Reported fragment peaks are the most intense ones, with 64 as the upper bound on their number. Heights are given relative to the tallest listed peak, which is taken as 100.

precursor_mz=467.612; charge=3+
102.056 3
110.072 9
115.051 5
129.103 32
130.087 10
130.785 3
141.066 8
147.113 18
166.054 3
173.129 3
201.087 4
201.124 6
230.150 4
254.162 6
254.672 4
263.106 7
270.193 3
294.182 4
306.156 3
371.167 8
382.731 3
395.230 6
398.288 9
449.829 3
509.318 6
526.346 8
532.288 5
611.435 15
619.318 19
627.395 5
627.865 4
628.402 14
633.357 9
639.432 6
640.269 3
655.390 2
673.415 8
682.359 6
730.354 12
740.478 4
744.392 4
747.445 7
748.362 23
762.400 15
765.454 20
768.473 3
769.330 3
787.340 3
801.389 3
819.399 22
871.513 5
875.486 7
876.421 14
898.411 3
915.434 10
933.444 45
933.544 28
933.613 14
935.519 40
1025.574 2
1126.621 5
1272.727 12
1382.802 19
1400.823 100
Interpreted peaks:
mz,ion
147.113,y1
633.357,y5
762.400,y6
875.486,y7
270.193,b2
398.288,b3
526.346,b4
639.432,b5
768.473,b6
1025.574,b8
1126.621,b9
627.865,b10++
129.103,y1-H2O
130.087,y1-NH3
744.392,y6-H2O
509.318,b4-NH3
254.672,b4-H2O++
611.435,a5
740.478,a6
1400.823,prec
102.056,imm. E
What it could be:
* RLKQIEEQTKK | 0.99
Formula: C60H109N19O19 | Theoretical neutral mass: 1399.8147 Da | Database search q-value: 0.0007 | From protein: Moesin (MSN, P26038) | Protein positions: 350-360 | Measured neutral mass: 1399.814 Da | Order not fixed by the main ion series: R1-L2, E7-Q8
Probable co-eluting peptide: GGAESHTFK, 2+, precursor 467.22. Ions: b2 115.051, y2 294.182, y3 395.230, y4 532.288, y5 619.318, b7 640.269, y6 748.362, b8 787.340, y7 819.399, y8 876.421

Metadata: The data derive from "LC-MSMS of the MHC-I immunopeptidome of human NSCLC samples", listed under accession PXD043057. Material from Homo sapiens was analysed. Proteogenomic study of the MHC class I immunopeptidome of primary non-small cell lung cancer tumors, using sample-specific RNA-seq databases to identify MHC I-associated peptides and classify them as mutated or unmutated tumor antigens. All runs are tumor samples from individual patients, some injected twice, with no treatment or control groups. Recorded for this sample: material: lung tumor tissue; clinical group: non-small cell lung carcinoma; extract: MHC class I immunoprecipitation (W6/32), eluted peptides. Protease digestion: not performed. Instrument | orbitrap.